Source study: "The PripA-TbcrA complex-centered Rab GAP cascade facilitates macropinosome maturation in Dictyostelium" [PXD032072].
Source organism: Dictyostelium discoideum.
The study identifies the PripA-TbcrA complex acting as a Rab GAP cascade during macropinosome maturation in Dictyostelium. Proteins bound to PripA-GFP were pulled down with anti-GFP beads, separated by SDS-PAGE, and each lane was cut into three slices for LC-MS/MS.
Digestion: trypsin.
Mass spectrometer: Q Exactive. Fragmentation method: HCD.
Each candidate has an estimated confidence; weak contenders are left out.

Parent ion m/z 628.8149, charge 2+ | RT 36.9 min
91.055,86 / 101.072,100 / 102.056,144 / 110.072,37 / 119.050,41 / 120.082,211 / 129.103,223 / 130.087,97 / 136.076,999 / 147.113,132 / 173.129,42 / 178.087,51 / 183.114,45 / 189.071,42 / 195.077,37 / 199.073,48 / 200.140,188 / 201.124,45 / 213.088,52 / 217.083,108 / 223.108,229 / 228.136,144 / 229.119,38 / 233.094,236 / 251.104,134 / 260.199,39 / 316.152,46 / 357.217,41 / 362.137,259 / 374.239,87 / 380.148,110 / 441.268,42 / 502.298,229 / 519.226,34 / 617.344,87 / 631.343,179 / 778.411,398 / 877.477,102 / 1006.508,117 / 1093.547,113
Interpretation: YSEVFEGANIK - 0.99
Modified residues: none | Formula: C57H85N13O19 | Monoisotopic mass: 1255.6085 Da | Precursor mass error: +5.4 ppm | Share of listed intensity explained: 87% | From protein: Casein kinase II subunit alpha (casK, Q02720) | Neutral mass: 1255.615 Da
Peak identities: 102.056 (Imm-E), 120.082 (Imm-F), 129.103 (y1-18), 130.087 (y1-17), 136.076 (Imm-Y), 147.113 (y1), 199.073 (int. SE-18), 200.140 (int. NI-28), 201.124 (int. EV-28), 217.083 (int. SE), 223.108 (a2), 228.136 (int. NI), 229.119 (int. EV), 233.094 (b2-18), 251.104 (b2), 260.199 (y2), 316.152 (int. SEV), 357.217 (y3-17), 362.137 (b3-18), 374.239 (y3), 380.148 (b3), 502.298 (y5), 631.343 (y6), 778.411 (y7), 877.477 (y8), 1006.508 (y9), 1093.547 (y10)